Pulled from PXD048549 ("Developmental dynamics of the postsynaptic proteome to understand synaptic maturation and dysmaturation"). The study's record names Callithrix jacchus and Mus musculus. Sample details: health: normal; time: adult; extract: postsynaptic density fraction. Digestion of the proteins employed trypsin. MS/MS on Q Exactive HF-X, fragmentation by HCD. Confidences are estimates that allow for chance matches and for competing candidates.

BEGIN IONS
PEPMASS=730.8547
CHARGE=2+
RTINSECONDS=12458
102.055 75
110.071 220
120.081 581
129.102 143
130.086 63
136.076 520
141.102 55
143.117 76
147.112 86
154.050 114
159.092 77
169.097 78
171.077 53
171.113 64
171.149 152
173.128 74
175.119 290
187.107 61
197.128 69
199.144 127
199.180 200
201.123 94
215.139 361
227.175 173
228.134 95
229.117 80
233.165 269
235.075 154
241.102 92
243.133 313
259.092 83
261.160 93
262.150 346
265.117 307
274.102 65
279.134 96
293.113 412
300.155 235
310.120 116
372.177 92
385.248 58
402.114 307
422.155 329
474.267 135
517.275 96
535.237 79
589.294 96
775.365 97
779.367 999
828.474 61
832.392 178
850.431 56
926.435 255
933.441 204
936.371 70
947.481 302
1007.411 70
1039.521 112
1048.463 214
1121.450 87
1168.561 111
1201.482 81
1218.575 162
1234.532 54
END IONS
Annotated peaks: 175.119 [y(1) +R] | 474.267 [y(4) +ALD] | 589.294 [y(5) +D] | 775.365 [y(6) +W] | 832.392 [y(7) +G] | 933.441 [y(8) +T] | 1048.463 [y(9) +D] | 1218.575 [y(11) +GL] | 243.133 [b(2) +LE] | 300.155 [b(3) +G] | 215.139 [a(2)] | 274.102 [internal DTG] | 102.055 [E immonium] | 159.092 [W immonium]
Top hit: LEGLDTGWDALDR
Est. probability: 0.99
Calculated monoisotopic mass: 1459.6943 Da
Mass error: +0.4 ppm
Backbone bonds with an ion: 9 of 12
Looks chimeric with: YEELFPAFSDSR (2+, m/z 730.83): 262.150 [y(2)] | 293.113 [b(2)] | 422.155 [b(3)] | 535.237 [b(4)] | 779.367 [y(7)] | 926.435 [y(8)] | 1039.521 [y(9)] | 1168.561 [y(10)]